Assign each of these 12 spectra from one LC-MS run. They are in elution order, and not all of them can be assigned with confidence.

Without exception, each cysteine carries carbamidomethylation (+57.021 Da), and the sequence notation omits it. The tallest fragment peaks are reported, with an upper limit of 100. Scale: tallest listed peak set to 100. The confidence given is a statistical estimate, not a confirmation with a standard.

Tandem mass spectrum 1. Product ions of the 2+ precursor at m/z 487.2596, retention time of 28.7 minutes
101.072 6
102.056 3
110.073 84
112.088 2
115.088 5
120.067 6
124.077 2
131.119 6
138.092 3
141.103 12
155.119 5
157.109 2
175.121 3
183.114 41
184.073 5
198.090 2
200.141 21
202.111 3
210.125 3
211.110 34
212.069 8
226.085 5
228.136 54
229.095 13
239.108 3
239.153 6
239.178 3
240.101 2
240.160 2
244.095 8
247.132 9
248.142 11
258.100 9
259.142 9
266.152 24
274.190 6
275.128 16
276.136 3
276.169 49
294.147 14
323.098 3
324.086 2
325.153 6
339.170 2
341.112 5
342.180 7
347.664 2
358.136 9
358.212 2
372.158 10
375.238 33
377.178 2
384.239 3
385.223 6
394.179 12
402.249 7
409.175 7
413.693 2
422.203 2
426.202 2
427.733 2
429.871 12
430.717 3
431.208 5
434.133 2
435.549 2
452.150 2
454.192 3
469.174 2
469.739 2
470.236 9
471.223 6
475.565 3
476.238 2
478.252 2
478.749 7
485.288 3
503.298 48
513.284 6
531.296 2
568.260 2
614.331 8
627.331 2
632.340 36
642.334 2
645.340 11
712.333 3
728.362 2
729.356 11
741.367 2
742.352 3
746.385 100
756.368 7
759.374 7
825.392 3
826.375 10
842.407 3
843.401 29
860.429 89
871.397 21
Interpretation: INNEQVRT, probability 99%
Identified fragments: y6 (746.385), y7 (860.429), b2 (228.136), y2 (276.169), y4 (503.298), y5 (632.340), b2-NH3 (211.110), y3 (375.238), y7-NH3 (843.401), a2 (200.141), internal NN (229.095), y6-NH3 (729.356), internal NNE (358.136), y2-NH3 (259.142), y5-H2O (614.331), internal NE (244.095), parent-NH3^2+ (478.749), b3 (342.180), b3-NH3 (325.153), internal EQVR (513.284), y1 (120.067), Q immonium (101.072), b4 (471.223), internal NE-H2O (226.085), y1-H2O (102.056), b2-H2O (210.125), b4-NH3 (454.192), y7^2+ (430.717), y4-H2O (485.288), internal QVR (384.239), b7^2+ (427.733), R-NH3 immonium (112.088), y7-NH3^2+ (422.203), parent-H2O^2+ (478.252), y3-NH3 (358.212)

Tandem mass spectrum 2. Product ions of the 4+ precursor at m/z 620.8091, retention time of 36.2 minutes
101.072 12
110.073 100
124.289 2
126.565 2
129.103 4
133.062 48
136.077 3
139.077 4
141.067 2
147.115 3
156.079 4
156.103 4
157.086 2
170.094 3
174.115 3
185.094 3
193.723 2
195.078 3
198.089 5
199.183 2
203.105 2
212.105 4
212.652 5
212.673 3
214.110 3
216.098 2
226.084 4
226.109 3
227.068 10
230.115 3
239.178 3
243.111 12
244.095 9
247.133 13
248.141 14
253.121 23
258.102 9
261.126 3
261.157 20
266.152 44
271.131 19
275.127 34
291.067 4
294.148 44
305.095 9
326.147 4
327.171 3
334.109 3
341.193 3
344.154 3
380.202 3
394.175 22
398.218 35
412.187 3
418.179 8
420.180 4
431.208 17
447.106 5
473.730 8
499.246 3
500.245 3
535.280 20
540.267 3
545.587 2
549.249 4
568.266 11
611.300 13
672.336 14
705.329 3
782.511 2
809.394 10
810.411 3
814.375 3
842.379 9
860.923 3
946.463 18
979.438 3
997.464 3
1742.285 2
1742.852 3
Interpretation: none found

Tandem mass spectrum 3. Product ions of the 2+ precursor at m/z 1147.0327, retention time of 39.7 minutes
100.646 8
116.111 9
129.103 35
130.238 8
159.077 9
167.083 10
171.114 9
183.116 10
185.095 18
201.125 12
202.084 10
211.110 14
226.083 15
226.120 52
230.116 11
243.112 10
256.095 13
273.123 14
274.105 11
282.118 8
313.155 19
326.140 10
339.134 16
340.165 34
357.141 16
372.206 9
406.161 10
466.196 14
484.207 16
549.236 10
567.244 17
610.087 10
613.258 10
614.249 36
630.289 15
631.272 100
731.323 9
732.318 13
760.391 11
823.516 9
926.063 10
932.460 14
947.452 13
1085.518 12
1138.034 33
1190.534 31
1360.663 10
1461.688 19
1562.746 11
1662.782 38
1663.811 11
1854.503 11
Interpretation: EVDGTTQTTGIENSKTPQNSAD, probability 90%
Identified fragments: y6 (631.272), internal PQ (226.120), b16 (1662.782), y6-NH3 (614.249), internal PQN (340.165), parent-H2O^2+ (1138.034), y11 (1190.534), y14 (1461.688), b5-H2O (484.207), b2-H2O (211.110), internal NSA (273.123), y9 (947.452), y7 (732.318), b11-H2O (1085.518), a2 (201.125), y15 (1562.746), y3-H2O (274.105), internal TQ (230.116), b3-H2O (326.140), internal NS (202.084), y4 (406.161), y6-H2O (613.258), internal GI (171.114), b7 (731.323), internal GT (159.077)

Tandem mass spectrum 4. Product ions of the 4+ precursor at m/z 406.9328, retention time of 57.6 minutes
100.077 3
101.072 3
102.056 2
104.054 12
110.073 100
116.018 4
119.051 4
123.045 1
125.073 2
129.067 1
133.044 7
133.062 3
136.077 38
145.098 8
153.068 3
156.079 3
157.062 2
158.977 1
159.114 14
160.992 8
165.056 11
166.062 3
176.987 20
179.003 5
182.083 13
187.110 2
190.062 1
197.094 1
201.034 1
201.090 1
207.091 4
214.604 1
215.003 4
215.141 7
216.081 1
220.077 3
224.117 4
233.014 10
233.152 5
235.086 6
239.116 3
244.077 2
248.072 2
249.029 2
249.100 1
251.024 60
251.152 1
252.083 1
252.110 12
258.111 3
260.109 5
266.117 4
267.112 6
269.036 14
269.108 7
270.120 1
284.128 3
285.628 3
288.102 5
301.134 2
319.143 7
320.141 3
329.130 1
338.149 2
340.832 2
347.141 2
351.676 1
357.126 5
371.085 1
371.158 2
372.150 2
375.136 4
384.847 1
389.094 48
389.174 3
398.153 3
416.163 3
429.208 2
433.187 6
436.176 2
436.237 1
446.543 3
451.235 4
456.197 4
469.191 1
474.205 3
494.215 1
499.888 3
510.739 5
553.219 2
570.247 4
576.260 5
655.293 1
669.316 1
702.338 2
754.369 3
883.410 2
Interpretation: [Delta:H(2)C(2)]-TCSVMHEALHNHY, probability 90%
Identified fragments: H immonium (110.073), Y immonium (136.077), internal SV-CO (159.114), y1 (182.083), internal HN (252.110), M immonium (104.054), y2 (319.143), internal MH (269.108), C(cam) immonium (133.044), internal HE (267.112), y3 (433.187), y8^2+ (510.739), b2 (288.102), b3-H2O (357.126), a2 (260.109), y9^2+ (576.260), b3 (375.136), y4 (570.247), internal HN-CO (224.117), b4-H2O (456.197), internal HEAL (451.235), internal HNH (389.174), internal MHE (398.153), y11^3+ (446.543), y12^3+ (499.888), y4^2+ (285.628), internal HE-CO (239.116), a1 (100.077), internal CS-CO (220.077), y3-NH3 (416.163), y6 (754.369), b4 (474.205), b7^2+ (436.176), y4-NH3 (553.219), internal CS (248.072), y8^3+ (340.832), a3 (347.141), y2-H2O (301.134), internal HEA (338.149), internal SV (187.110), E immonium (102.056), y7 (883.410), y11^2+ (669.316), internal HE-H2O (249.100), internal MHEA (469.191), internal LH (251.152), internal EA (201.090)

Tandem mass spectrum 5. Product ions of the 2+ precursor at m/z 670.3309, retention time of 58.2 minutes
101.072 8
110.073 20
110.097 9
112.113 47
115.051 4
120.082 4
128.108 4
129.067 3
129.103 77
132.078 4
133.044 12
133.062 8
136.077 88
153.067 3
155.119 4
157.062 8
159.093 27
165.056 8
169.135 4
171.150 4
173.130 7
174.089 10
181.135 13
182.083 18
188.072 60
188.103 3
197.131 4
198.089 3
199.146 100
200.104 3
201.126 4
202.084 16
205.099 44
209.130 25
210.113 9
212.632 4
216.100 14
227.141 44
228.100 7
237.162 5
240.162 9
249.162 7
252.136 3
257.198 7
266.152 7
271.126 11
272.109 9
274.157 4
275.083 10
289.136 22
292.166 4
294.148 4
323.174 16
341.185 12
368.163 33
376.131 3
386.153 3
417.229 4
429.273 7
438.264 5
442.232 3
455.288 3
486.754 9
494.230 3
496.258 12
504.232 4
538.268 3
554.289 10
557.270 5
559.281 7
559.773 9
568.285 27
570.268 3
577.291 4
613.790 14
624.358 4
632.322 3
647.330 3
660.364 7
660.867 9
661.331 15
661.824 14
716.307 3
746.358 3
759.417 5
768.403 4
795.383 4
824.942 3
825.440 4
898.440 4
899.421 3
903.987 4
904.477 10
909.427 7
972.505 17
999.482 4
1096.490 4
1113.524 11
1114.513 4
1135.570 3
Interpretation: [Delta:H(2)C(2)]-LSNTNCKKYW, probability 35%
Identified fragments: a2 (199.146), Y immonium (136.077), a1 (112.113), y1 (205.099), b2 (227.141), y2 (368.163), b9^2+ (568.285), W immonium (159.093), b2-H2O (209.130), internal CK (289.136), b8 (972.505), internal SN (202.084), b3-H2O (323.174), parent-H2O^2+ (661.331), parent-NH3^2+ (661.824), internal NT (216.100), C(cam) immonium (133.044), b3 (341.185), y3 (496.258), y8 (1113.524), internal SN-CO (174.089), internal NC (275.083), b9-NH3^2+ (559.773), b8^2+ (486.754), internal KK (257.198), b9-H2O^2+ (559.281), y8^2+ (557.270), y6 (898.440), y4 (624.358), y7 (999.482), y8-NH3 (1096.490), internal KY (292.166), internal CKK (417.229), b6 (716.307), internal NT-H2O (198.089), b4 (442.232), internal TNC (376.131), b5-H2O (538.268), b9 (1135.570), internal NT-CO (188.103)

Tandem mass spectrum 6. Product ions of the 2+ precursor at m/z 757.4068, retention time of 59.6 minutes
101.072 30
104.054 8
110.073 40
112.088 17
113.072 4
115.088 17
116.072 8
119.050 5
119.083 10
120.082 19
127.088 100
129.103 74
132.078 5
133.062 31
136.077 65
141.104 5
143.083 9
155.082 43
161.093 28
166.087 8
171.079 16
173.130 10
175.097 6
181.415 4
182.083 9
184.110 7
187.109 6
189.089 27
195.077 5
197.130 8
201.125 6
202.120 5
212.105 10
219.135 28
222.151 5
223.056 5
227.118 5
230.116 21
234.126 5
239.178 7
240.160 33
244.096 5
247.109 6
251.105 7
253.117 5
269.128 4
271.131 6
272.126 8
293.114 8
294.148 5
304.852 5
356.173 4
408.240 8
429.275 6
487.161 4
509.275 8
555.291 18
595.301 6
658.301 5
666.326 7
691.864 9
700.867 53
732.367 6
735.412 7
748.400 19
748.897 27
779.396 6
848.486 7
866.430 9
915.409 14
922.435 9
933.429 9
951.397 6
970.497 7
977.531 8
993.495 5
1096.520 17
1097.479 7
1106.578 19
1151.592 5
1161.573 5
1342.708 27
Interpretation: GPPREELSSRSVSL, probability 99%
Identified fragments: a2 (127.088), b2 (155.082), y2 (219.135), y12-NH3 (1342.708), parent-NH3^2+ (748.897), parent-H2O^2+ (748.400), y10 (1106.578), b10^2+ (555.291), R-NH3 immonium (112.088), b13^2+ (691.864), b8 (866.430), y9 (977.531), b4 (408.240), y7 (735.412), y8 (848.486), b6 (666.326), y2-H2O (201.125), b7 (779.396), b3-H2O (234.126)

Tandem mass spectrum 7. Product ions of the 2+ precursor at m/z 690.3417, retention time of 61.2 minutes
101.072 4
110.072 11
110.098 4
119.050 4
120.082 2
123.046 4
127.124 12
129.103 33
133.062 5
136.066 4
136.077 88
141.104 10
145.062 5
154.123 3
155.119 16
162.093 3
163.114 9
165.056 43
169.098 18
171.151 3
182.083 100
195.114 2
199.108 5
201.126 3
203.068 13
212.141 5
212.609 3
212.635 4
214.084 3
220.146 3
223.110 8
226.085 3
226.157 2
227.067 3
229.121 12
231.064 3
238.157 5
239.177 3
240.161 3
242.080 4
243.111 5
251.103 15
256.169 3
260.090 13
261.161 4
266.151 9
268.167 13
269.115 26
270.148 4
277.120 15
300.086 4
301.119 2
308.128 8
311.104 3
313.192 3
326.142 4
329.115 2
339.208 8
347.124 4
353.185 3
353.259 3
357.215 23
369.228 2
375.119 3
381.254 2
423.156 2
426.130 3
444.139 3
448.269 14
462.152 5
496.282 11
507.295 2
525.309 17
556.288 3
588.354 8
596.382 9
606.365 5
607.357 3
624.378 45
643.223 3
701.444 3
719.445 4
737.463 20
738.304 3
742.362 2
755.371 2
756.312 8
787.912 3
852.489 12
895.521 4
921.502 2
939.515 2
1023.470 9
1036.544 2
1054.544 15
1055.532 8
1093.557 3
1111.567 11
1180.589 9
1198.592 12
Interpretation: [Delta:H(2)C(2)]-KTTPAVLDSDGSY, probability 85%
Identified fragments: y1 (182.083), Y immonium (136.077), b6 (624.378), y2 (269.115), b3 (357.215), b7 (737.463), internal PA (169.098), b5 (525.309), b1 (155.119), b10 (1054.544), y2-H2O (251.103), internal PAV (268.167), internal DS (203.068), internal SDG (260.090), internal LD (229.121), a1 (127.124), b12 (1198.592), b8 (852.489), internal PAVLD (496.282), b11 (1111.567), internal PA-CO (141.104), a6 (596.382), b12-H2O (1180.589), y10 (1023.470), y3-H2O (308.128), b3-H2O (339.208), y7 (756.312), b6-H2O (606.365), internal TP (199.108), internal GS (145.062), b2-H2O (238.157), y3 (326.142), internal TPA (270.148), internal SDG-H2O (242.080), internal SDGS (347.124), b7-H2O (719.445), y7-H2O (738.304), y6 (643.223), b6-NH3 (607.357), b11-H2O (1093.557), b2 (256.169), internal DSDG (375.119), b11^2+ (556.288), internal LD-CO (201.126), y4-H2O (423.156), b10-H2O (1036.544), b5-H2O (507.295), internal PAVL (381.254), b9 (939.515), b9-H2O (921.502), b7^2+ (369.228)

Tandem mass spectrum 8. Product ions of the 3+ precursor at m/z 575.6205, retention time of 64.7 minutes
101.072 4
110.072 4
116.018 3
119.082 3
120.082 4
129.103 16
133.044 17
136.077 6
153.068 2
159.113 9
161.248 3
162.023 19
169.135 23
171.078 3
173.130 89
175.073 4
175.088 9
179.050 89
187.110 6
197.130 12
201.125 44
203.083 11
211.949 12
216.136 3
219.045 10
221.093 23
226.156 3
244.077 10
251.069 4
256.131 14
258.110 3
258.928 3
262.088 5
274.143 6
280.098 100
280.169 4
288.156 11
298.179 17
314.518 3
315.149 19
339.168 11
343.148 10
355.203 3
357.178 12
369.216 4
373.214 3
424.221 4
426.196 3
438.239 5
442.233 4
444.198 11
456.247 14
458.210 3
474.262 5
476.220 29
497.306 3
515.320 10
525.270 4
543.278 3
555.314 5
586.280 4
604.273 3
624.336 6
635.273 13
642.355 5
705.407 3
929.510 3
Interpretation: SLSSVVSVTSSSQPVTC, probability 90%
Identified fragments: y2 (280.098), a2 (173.130), y1 (179.050), b2 (201.125), y4 (476.220), internal PV-CO (169.135), C(cam) immonium (133.044), internal PVT (298.179), b5-H2O (456.247), internal SSV-H2O (256.131), internal PV (197.130), b4-H2O (357.178), b3 (288.156), internal SV-CO (159.113), internal SV (187.110), internal SSV (274.143), b7-H2O (642.355), b5 (474.262), y2-H2O (262.088), b6-H2O (555.314), Q immonium (101.072), internal SS (175.073), internal PVT-H2O (280.169), b10-H2O (929.510), y4-H2O (458.210), y5 (604.273), internal SSVV (373.214)

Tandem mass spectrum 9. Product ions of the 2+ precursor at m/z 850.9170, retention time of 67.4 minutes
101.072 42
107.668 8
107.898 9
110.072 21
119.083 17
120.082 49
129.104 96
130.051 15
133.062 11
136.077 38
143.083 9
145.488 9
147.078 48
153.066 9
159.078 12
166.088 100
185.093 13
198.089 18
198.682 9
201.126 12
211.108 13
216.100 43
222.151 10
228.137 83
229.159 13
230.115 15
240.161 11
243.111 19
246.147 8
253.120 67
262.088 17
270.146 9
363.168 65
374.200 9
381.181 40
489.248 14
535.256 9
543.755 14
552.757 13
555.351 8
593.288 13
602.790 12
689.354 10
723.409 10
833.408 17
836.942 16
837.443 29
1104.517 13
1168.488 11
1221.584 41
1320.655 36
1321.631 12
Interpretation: TCKVTQDTTSVVQSF, probability 90%
Identified fragments: y1 (166.088), y2 (253.120), y3-H2O (363.168), F immonium (120.082), Q immonium (101.072), b11 (1221.584), y3 (381.181), b12 (1320.655), b2 (262.088), b4 (489.248), b10-H2O (1104.517), b10-H2O^2+ (552.757), b11-NH3^2+ (602.790)

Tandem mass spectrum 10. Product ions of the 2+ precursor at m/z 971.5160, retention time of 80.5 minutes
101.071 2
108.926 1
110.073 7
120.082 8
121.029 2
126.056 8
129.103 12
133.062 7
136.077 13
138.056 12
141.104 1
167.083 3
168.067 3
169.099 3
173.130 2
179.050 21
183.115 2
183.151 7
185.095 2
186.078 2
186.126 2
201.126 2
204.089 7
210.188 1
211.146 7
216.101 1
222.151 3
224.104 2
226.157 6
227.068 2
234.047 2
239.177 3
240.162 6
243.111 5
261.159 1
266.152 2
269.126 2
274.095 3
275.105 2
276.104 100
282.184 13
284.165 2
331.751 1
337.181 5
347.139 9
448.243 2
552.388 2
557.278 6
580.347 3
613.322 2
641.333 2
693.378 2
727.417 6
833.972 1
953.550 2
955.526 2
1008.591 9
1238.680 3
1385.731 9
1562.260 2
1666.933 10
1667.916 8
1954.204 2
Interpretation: VTVSSGQPKAPSVFPLAPC, probability 90%
Identified fragments: y2 (276.104), y1 (179.050), b3-H2O (282.184), b17 (1666.933), y3 (347.139), b14 (1385.731), F immonium (120.082), internal PL-CO (183.151), internal PL (211.146), y5 (557.278), internal PK (226.157), internal AP (169.099), internal PKAPSV (580.347), b13 (1238.680), b2 (201.126), b14^2+ (693.378), b2-H2O (183.115), b7-H2O (641.333), internal PSV-H2O (266.152), Q immonium (101.071), b10 (955.526), internal PSV (284.165), a2 (173.130), b17^2+ (833.972), internal AP-CO (141.104)

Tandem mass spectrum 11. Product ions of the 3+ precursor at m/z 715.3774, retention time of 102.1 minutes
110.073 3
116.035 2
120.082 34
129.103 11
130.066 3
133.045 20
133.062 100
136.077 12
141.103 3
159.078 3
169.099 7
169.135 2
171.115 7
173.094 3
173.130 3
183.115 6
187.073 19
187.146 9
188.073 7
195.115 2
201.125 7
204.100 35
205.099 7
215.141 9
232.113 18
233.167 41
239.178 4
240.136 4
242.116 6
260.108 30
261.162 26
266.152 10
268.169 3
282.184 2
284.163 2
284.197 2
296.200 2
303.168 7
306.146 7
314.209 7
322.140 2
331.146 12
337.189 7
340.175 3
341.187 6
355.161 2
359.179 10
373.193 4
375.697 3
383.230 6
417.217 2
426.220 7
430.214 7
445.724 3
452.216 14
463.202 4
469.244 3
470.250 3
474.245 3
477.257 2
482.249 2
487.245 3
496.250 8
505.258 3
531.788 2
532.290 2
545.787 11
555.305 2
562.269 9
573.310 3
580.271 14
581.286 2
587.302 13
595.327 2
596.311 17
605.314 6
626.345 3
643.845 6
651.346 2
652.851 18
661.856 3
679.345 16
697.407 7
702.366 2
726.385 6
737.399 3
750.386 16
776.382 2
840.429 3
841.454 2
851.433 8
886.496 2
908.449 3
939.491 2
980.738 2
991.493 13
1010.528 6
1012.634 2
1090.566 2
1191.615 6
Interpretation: IFPPAADQVATGTVTIVCVAN, probability 99%
Identified fragments: y1 (133.062), a2 (233.167), y2 (204.100), F immonium (120.082), b2 (261.162), C(cam) immonium (133.045), y2-NH3 (187.073), y18^3+ (596.311), internal PPAAD (452.216), internal CVA (331.146), internal PPA (266.152), internal VCV (359.179), y5 (562.269), internal PPAA (337.189), internal VCVA (430.214), y3 (303.168), internal VTI (314.209), b10 (1010.528), internal PAA (240.136), internal IVC (373.193), y4 (463.202), b8 (840.429), y1-NH3 (116.035), b9 (939.491), internal VTI-H2O (296.200), internal PAAD (355.161)

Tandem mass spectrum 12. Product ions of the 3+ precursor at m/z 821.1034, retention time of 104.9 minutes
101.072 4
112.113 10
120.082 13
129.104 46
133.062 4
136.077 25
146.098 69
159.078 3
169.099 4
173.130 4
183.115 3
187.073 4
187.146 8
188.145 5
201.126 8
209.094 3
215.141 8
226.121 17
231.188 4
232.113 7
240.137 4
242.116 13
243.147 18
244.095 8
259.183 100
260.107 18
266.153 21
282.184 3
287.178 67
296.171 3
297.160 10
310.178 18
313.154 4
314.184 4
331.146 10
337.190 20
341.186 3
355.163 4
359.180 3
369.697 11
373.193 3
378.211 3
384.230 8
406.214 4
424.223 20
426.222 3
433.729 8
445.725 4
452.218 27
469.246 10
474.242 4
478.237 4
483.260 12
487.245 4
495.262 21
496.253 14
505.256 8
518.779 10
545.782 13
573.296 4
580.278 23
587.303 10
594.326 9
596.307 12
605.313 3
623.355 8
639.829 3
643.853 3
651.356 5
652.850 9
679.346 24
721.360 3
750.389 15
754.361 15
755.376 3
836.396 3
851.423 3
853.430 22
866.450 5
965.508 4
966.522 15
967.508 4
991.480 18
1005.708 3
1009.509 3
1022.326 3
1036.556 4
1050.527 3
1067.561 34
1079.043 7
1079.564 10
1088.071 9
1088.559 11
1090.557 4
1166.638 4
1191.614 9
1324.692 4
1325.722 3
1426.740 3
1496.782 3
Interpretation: [Delta:H(2)C(2)]-IFPPAADQVATGTVTIVCVANKY, probability 80%
Identified fragments: a2 (259.183), b2 (287.178), y9 (1067.561), internal PPAAD (452.218), Y immonium (136.077), internal PPAADQ (580.278), y7 (853.430), y4 (495.262), internal PPA (266.153), y3 (424.223), internal PPAA (337.190), y2 (310.178), internal VC (260.107), internal NK (243.147), y8 (966.522), y6 (754.361), F immonium (120.082), y21-NH3^2+ (1079.564), a1 (112.113), internal CVA (331.146), y21^2+ (1088.071), y5 (594.326), internal TI (215.141), internal DQ (244.095), b3 (384.230), internal TV (201.126), b6 (623.355), internal TI-CO (187.146), y21-H2O^2+ (1079.043), internal VC-CO (232.113), b8 (866.450), b9 (965.508), y10 (1166.638), internal PA (169.099), internal AD (187.073), y3-H2O (406.214), y4-NH3 (478.237), internal PAAD (355.163), internal ANK (314.184), internal PAA (240.137), internal TV-CO (173.130), Q immonium (101.072), b10 (1036.556), internal TIVC (474.242), y12 (1324.692), internal IVC (373.193), internal VCV (359.180), internal TV-H2O (183.115), internal TG (159.078), y7-NH3 (836.396), y14 (1496.782), y9-NH3 (1050.527)

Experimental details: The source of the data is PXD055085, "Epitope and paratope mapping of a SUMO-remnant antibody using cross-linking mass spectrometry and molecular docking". The sample under study is from Oryctolagus sp. 'Rabbit_OD'. Sample conditions: material: purified SUMO-remnant antibody; treatment: cross-linked with NQTGG peptide (DSS). Proteolytic enzyme: chymotrypsin.